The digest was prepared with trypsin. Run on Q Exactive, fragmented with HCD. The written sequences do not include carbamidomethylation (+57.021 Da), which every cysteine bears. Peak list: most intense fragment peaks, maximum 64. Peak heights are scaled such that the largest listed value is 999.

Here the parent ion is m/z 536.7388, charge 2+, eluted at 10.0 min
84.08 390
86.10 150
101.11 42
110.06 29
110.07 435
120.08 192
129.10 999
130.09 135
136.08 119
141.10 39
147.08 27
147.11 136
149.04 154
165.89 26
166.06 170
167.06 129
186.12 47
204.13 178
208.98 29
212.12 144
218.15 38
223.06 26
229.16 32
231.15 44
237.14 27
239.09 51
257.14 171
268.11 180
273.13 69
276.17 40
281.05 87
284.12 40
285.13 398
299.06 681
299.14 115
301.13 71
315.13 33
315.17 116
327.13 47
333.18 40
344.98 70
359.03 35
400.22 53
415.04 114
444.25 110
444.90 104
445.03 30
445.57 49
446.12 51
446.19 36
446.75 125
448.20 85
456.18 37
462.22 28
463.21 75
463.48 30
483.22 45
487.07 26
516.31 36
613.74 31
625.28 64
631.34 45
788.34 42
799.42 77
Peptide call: FHYYEEGK (99%)
Modifications: none
Formula: C51H65N11O15
Measured neutral mass: 1071.463 Da
Assigned peaks:
84.08 390 imm. K-NH3
86.10 150 unassigned
101.11 42 imm. K
110.06 29 unassigned
110.07 435 imm. H
120.08 192 imm. F
129.10 999 y_1-H2O
130.09 135 y_1-NH3
136.08 119 imm. Y
141.10 39 unassigned
147.08 27 unassigned
147.11 136 y_1
149.04 154 unassigned
165.89 26 unassigned
166.06 170 unassigned
167.06 129 unassigned
186.12 47 y_2-H2O
204.13 178 y_2
208.98 29 unassigned
212.12 144 unassigned
218.15 38 unassigned
223.06 26 unassigned
229.16 32 unassigned
231.15 44 unassigned
237.14 27 unassigned
239.09 51 unassigned
257.14 171 a_2
268.11 180 unassigned
273.13 69 unassigned
276.17 40 unassigned
281.05 87 unassigned
284.12 40 unassigned
285.13 398 b_2
299.06 681 unassigned
299.14 115 unassigned
301.13 71 unassigned
315.13 33 unassigned
315.17 116 y_3-H2O
327.13 47 unassigned
333.18 40 y_3
344.98 70 unassigned
359.03 35 unassigned
400.22 53 unassigned
415.04 114 unassigned
444.25 110 unassigned
444.90 104 unassigned
445.03 30 unassigned
445.57 49 unassigned
446.12 51 unassigned
446.19 36 unassigned
446.75 125 unassigned
448.20 85 b_3
456.18 37 unassigned
462.22 28 y_4
463.21 75 y_7 2+
463.48 30 unassigned
483.22 45 unassigned
487.07 26 unassigned
516.31 36 unassigned
613.74 31 unassigned
625.28 64 y_5
631.34 45 unassigned
788.34 42 y_6
799.42 77 unassigned